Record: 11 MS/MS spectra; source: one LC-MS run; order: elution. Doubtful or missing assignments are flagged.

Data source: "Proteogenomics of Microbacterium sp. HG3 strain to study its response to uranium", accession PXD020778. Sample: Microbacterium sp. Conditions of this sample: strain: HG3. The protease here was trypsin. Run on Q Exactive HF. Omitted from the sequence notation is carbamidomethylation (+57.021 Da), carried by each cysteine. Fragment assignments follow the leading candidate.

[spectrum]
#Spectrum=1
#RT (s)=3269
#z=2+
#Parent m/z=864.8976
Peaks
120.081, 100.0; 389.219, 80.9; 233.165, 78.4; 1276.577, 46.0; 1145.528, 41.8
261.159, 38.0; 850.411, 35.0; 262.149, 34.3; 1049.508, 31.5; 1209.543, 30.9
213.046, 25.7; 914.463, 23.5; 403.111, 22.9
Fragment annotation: 262.149 (y2 +SR), 850.411 (y7), 1049.508 (y9 +AQ), 1209.543 (y10 +C), 261.159 (b2 +FL), 389.219 (b3 +Q), 1276.577 (y11-CH4SO), 233.165 (a2), 120.081 (imm(F))
What it could be: {"FLQMCAQDNM(+15.99)IVSR": "90%"}
Calculated monoisotopic mass: 1727.7793 Da
Precursor mass error: +0.8 ppm

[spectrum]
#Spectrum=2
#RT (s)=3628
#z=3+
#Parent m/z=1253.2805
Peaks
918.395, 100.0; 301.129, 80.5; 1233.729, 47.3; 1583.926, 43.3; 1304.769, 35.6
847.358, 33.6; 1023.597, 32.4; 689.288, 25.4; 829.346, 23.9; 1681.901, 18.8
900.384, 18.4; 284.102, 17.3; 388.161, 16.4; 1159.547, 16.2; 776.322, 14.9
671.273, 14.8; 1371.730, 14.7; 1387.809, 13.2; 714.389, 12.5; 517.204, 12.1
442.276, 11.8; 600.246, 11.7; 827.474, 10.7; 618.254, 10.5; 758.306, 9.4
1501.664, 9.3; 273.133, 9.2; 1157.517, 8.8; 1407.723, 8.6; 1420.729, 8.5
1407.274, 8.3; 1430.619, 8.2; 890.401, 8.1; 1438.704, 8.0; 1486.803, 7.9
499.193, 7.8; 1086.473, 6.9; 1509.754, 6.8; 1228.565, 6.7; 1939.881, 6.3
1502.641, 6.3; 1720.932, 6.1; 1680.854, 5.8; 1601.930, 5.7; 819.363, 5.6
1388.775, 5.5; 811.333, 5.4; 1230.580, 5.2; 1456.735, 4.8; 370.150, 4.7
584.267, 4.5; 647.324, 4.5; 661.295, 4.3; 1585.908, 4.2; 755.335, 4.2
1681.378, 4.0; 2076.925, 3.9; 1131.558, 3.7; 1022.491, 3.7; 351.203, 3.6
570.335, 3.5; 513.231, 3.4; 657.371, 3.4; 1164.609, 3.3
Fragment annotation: 442.276 (y4), 570.335 (y5 +Q), 657.371 (y6 +S), 714.389 (y7 +G), 827.474 (y8 +I), 1023.597 (y10 +PV), 1233.729 (y12 +PI), 1304.769 (y13 +A), 1681.901 (y16 +PVT(+79.97)), 1164.609 (y23^2), 1420.729 (y29^2), 301.129 (b2 +YH), 388.161 (b3 +S), 517.204 (b4 +E), 618.254 (b5 +T), 689.288 (b6 +A), 776.322 (b7 +S), 847.358 (b8 +A), 918.395 (b9 +A), 1086.473 (b11 +PA), 1157.517 (b12 +A), 1228.565 (b13 +A), 1430.619 (b15 +SD), 1501.664 (b16 +A), 1939.881 (b21), 2076.925 (b22 +H), 1387.809 (y14-H3PO4), 1583.926 (y16-H3PO4), 1371.730 (y29-H3PO4^2), 370.150 (b3-H2O), 499.193 (b4-H2O), 600.246 (b5-H2O), 671.273 (b6-H2O), 758.306 (b7-H2O), 829.346 (b8-H2O), 900.384 (b9-H2O), 890.401 (b19-H2O^2), 273.133 (a2), 661.295 (a6), 819.363 (a8), 513.231 (internal PAAASD)
What it could be: {"YHSETASAAPAAASDAPAQAAHPVT(+79.97)APIPVIGSQPVAR": "98%"}
Calculated monoisotopic mass: 3756.8261 Da
Precursor mass error: -1.7 ppm

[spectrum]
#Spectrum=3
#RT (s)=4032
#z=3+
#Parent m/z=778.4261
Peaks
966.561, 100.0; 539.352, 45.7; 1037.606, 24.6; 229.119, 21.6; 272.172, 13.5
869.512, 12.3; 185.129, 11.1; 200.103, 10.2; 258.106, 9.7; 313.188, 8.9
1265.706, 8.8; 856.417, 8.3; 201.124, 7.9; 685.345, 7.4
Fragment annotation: 539.352 (y5), 869.512 (y8 +N(+0.98)SK), 966.561 (y9 +P), 1037.606 (y10 +A), 1265.706 (y12 +EV), 185.129 (b2 +LA), 313.188 (b3 +Q), 856.417 (b8), 200.103 (internal AQ), 201.124 (internal DL-CO), 229.119 (internal DL)
What it could be: {"LAQEADLDLVEVAPN(+0.98)SKPPVVK": "85%"}
Calculated monoisotopic mass: 2332.2526 Da
Precursor mass error: +1.7 ppm

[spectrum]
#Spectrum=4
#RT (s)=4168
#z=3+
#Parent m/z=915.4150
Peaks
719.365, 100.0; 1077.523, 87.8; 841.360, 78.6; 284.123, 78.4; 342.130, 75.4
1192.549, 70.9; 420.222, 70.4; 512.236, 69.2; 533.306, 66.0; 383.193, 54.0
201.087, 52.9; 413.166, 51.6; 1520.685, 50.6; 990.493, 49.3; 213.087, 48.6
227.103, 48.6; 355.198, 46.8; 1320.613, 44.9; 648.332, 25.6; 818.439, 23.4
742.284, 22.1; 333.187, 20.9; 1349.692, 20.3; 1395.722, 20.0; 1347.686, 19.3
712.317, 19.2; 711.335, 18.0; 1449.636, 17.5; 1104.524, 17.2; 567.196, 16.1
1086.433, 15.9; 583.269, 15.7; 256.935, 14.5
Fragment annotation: 333.187 (y3 +SAR), 420.222 (y4 +S), 533.306 (y5 +L), 648.332 (y6 +D), 719.365 (y7 +A), 818.439 (y8 +V), 990.493 (y10 +GD), 1077.523 (y11 +S), 1192.549 (y12 +D), 1320.613 (y13 +Q), 1449.636 (y14 +E), 1520.685 (y15 +A), 201.087 (b2 +EA), 742.284 (b7), 841.360 (b8 +V), 213.087 (internal PD), 227.103 (internal EP), 284.123 (internal PDA), 342.130 (internal PED), 383.193 (internal DAVP), 413.166 (internal PEDA), 512.236 (internal PEDAV)
What it could be: {"EAEPEDAVPDAVAEQDSGDVADLSSAR as its M+1 isotope": "99%"}
Calculated monoisotopic mass: 2742.2104 Da

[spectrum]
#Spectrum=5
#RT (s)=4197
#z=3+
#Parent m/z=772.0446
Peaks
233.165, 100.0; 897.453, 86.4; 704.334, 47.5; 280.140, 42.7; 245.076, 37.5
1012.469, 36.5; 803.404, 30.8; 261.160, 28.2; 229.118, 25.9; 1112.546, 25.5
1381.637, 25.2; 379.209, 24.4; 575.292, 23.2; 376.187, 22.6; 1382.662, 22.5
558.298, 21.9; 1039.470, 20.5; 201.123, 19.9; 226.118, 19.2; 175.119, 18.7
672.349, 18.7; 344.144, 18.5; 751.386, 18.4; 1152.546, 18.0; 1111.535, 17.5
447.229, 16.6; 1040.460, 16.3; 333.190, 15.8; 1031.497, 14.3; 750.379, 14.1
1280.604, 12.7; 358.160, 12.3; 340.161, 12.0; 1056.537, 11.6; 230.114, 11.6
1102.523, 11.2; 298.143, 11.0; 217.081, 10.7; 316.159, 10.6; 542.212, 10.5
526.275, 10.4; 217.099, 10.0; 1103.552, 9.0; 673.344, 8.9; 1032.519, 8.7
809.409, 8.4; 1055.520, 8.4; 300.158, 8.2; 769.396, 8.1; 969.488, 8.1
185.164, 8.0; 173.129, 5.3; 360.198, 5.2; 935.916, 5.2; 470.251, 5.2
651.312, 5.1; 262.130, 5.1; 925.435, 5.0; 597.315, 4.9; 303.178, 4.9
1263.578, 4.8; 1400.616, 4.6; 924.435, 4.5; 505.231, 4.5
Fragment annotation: 175.119 (y1 +R), 303.178 (y2 +Q), 558.298 (y5 +PAS), 672.349 (y6 +N), 1055.520 (y10), 651.312 (b6), 750.379 (b7 +V), 897.453 (b8 +F), 1012.469 (b9 +D), 1111.535 (b10 +V), 185.164 (a2), 340.161 (internal PQN), 751.386 (b7 M+1), 1112.546 (b10 M+1)
What it could be: {"VIEHGDVFDVFSAPQNPASQR as its M+1 isotope": "98%"}
Calculated monoisotopic mass: 2312.1186 Da
Probably mixed in: FLDEVESITQIDDTHTHWK, charge 3, m/z 772.04; its peaks: 261.160 (b2), 333.190 (y2), 376.187 (b3), 470.251 (y3), 505.231 (b4), 809.409 (y6), 924.435 (y7), 1152.546 (y9), 1280.604 (y10)

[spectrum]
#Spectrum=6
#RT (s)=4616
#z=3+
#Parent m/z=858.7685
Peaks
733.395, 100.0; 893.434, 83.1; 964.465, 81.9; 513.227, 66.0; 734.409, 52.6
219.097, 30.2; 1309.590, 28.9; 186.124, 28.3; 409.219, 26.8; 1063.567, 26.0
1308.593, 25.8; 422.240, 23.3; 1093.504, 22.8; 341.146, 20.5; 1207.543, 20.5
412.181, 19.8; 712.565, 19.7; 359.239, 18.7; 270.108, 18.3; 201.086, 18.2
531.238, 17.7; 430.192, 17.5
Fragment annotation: 409.219 (y3 +AYR), 733.395 (y6 +PVQ), 893.434 (y7 +C), 964.465 (y8 +A), 1093.504 (y9 +E), 1207.543 (y10 +N), 1308.593 (y11 +T), 270.108 (b3-H2O), 341.146 (b4-H2O), 201.086 (internal EA), 422.240 (internal PPGAV), 1309.590 (y11 M+1)
What it could be: {"ESAASTPPGAVLLATNEACPVQAYR as its M+1 isotope": "90%"}
Calculated monoisotopic mass: 2572.2592 Da

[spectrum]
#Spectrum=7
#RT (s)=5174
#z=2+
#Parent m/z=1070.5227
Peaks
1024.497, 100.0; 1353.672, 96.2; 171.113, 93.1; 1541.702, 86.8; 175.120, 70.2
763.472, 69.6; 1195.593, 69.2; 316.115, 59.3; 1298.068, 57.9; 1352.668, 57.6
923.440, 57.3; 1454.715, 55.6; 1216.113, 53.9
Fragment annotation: 175.120 (y1 +R), 923.440 (y7), 1024.497 (y8 +T), 1352.668 (y12), 171.113 (b2 +AV), 316.115 (internal DEA), 1353.672 (y12 M+1)
What it could be: {"AVLDEASTGTGLTSFAEWQR as its M+1 isotope": "90%"}
Calculated monoisotopic mass: 2138.0280 Da

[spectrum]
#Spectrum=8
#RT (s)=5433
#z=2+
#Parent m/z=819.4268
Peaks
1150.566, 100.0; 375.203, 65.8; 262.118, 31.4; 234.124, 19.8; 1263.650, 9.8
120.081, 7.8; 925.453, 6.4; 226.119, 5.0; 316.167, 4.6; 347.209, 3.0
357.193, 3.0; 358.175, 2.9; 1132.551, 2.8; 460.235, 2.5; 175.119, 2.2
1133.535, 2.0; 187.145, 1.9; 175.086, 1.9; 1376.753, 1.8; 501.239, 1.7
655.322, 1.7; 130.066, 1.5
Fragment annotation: 175.119 (y1 +R), 925.453 (y8), 1150.566 (y10 +PQ), 1263.650 (y11 +I), 262.118 (b2 +NF), 375.203 (b3 +L), 460.235 (y3-H2O), 1132.551 (y10-H2O), 1133.535 (y10-NH3), 357.193 (b3-H2O), 358.175 (b3-NH3), 234.124 (a2), 347.209 (a3), 226.119 (internal PQ), 120.081 (imm(F))
What it could be: {"NFLIPQGFATAW(+15.99)TR": "35%"}

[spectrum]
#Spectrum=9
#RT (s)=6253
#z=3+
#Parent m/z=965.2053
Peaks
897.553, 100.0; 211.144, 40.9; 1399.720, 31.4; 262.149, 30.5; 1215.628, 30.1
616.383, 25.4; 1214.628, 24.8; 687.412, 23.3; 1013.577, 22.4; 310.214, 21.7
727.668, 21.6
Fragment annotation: 262.149 (y2 +SR), 616.383 (y6), 687.412 (y7 +A), 897.553 (y9 +PI), 1214.628 (y12 +SDD), 1399.720 (y14 +NA), 211.144 (internal LP), 310.214 (internal PLV), 1215.628 (y12 M+1)
What it could be: {"LQKLDLPLVVATTTNASDDPIAALAVSR as its M+1 isotope": "50%"}

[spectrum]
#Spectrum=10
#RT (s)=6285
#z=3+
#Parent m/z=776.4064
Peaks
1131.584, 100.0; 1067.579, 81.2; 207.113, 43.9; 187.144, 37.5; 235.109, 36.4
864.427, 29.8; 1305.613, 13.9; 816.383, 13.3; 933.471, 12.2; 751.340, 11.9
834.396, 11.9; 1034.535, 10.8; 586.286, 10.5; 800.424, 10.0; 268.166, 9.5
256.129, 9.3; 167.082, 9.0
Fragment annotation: 751.340 (y6), 864.427 (y7 +L), 1034.535 (y9 +GI), 1131.584 (y10 +P), 235.109 (b2 +AY), 834.396 (b9), 933.471 (b10 +V), 800.424 (y7-CH4SO), 816.383 (b9-H2O), 207.113 (a2), 268.166 (internal IPG)
What it could be: {"AYLDAGATAVFIPGILDM(+15.99)NVTR as its M+3 isotope": "90%"}
Calculated monoisotopic mass: 2323.1882 Da

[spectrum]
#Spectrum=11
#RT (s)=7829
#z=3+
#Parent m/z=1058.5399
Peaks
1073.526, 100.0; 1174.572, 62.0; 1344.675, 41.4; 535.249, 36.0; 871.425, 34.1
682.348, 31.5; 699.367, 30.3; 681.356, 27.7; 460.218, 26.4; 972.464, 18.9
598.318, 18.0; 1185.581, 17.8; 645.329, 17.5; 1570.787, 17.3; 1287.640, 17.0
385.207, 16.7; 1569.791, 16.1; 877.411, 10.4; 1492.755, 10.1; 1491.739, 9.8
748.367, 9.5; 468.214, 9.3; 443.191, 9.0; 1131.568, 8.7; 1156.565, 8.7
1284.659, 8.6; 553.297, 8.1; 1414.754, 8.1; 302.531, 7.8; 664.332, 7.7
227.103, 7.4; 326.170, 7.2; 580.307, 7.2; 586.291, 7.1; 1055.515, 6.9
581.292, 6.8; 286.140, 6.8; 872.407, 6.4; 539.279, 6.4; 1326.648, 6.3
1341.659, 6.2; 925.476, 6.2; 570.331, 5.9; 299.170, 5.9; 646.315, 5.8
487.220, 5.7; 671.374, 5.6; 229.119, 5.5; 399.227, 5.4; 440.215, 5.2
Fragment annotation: 535.249 (y4), 748.367 (y6 +NV), 877.411 (y7 +E), 1073.526 (y9 +PV), 1174.572 (y10 +T), 1287.640 (y11 +I), 1344.675 (y12 +G), 1491.739 (y13 +F), 598.318 (b6), 699.367 (b7 +T), 925.476 (b9 +PE), 1185.581 (b11 +PY), 1284.659 (b12 +V), 1341.659 (b13 +G), 1569.791 (b15 +LD), 460.218 (y3-H2O), 1055.515 (y9-H2O), 1156.565 (y10-H2O), 1326.648 (y12-H2O), 664.332 (y12-NH3^2), 468.214 (b5-NH3), 580.307 (b6-H2O), 581.292 (b6-NH3), 681.356 (b7-H2O), 682.348 (b7-NH3), 671.374 (a7), 227.103 (internal PE), 229.119 (internal LD), 286.140 (internal GLD), 299.170 (internal LAN), 326.170 (internal PVE), 385.207 (internal VGLD), 399.227 (internal GLDL), 440.215 (internal PVEN), 487.220 (internal PEPY), 539.279 (internal PVENV), 586.291 (internal PEPYV), 1570.787 (b15 M+1)
What it could be: {"EGLANLTPEPYVGLDLFGITPVENVGW(+15.99)EK": "70%"}